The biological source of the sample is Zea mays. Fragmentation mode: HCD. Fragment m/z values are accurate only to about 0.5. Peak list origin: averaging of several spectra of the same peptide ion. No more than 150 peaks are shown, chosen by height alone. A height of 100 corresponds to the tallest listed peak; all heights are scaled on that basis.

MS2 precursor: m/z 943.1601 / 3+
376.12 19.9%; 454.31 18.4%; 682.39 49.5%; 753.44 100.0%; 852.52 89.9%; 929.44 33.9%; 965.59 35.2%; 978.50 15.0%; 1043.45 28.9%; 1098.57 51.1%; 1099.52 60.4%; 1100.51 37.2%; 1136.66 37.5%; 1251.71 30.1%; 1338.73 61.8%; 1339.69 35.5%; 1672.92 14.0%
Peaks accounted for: 682.39 (y6+), 753.44 (y7+), 852.52 (y8+), 965.59 (y9+), 1136.66 (y11+), 1251.71 (y12+), 1338.73 (y13+), 1672.92 (y16+), 929.44 (b8+), 1339.69 (y13+ isotope)
Candidate sequences:
1. EM[Oxidation]QAKPDLIIGNYSDGNLVATLLAHK, 90%
Mods: oxidation on M2
Chemical formula: C124H203N33O40S
Calculated mass: 2826.4586 Da
Intensity explained: 68%
Protein: Sucrose synthase 1 (SH-1, P04712)
Residues: 398-423
Taxon: Zea mays
Stretches of unproven order: E1-L8, G11-Y13, G16-N17, T21-K26